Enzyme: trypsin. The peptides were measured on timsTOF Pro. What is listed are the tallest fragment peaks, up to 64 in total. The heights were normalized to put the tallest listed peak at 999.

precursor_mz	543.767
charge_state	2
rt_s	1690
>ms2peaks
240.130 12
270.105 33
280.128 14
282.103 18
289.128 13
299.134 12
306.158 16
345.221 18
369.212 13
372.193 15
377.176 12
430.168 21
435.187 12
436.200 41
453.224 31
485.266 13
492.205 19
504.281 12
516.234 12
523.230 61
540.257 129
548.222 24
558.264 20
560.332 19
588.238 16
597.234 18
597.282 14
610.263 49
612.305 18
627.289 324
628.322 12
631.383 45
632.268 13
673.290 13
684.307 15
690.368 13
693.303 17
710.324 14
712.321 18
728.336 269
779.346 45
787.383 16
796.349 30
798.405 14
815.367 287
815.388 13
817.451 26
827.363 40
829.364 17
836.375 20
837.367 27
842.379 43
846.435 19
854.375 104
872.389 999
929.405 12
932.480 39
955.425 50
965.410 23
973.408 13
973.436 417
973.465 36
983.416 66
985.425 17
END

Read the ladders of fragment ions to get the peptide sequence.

Given a precursor m/z of 543.767 and a charge of 2+, the neutral mass equals 1085.519 Da.

y series, C-terminal residue first, counted from water plus a proton (19.018):
y2 306.158: +287.140 = possibly M + R, or T + W (order not shown)
y3 453.224: +147.066 = F
y4 540.257: +87.033 = S
y5 627.289: +87.032 = S
y6 728.336: +101.047 = T
y7 815.367: +87.031 = S
y8 872.389: +57.022 = G
y9 973.436: +101.047 = T
From the final y ion to the full peptide (MH+): 113.09 = L/I

Sequence with mass gaps: LTGSTSSF[287.140]. I and L are not distinguished.

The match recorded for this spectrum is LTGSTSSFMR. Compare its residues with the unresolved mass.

287.140 Da is MR, whose residues add up to 287.142.
Whole peptide: calculated 1085.518 Da, measured 1085.519.

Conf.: almost certain, 99%
Ions assigned: [(289.13, "y2-17"), (306.16, "y2"), (436.20, "y3-17"), (453.22, "y3"), (523.23, "y4-17"), (540.26, "y4"), (610.26, "y5-17"), (627.29, "y5"), (710.32, "y6-18"), (728.34, "y6"), (815.37, "y7"), (854.38, "y8-18"), (872.39, "y8"), (955.43, "y9-18"), (973.44, "y9")]